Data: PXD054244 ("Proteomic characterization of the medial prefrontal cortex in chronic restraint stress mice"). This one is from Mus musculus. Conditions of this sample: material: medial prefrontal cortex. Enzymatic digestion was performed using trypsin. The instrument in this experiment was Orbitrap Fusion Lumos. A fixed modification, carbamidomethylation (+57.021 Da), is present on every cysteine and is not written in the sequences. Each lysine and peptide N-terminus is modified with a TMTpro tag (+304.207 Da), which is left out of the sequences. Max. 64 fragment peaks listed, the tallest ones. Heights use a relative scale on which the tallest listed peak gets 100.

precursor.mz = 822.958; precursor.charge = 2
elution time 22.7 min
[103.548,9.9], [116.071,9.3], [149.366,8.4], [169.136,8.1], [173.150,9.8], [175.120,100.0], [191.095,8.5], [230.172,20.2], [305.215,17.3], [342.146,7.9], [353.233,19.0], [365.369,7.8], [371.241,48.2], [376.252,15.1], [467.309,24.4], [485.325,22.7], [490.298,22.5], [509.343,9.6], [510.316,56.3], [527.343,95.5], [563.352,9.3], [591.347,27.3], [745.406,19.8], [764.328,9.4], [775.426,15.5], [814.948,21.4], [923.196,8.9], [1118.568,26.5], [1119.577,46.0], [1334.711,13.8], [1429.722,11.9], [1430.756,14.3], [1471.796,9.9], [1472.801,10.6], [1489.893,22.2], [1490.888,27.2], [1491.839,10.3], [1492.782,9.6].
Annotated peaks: 175.120: y(1) +R | 527.343: y(4) +PVR | 376.252: b(1) +A | 490.298: b(2) +N | 591.347: b(3) +T | 775.426: b(5) +PS | 1118.568: b(8) +VED | 510.316: y(4)-NH3 | 563.352: a(3) | 353.233: int. PVR | 305.215: tag ion
Match: ANTPSVEDPVRR
How sure: 99%
Share of listed intensity explained: 48%; Bonds covered: 6 of 11; From protein: Phospholipid phosphatase-related protein type 4 (Plppr4, Q7TME0); Position in protein: 421-432; Precursor neutral mass: 1643.901 Da; Stretches of unproven order: P4-S5, V6-D8, P9-R11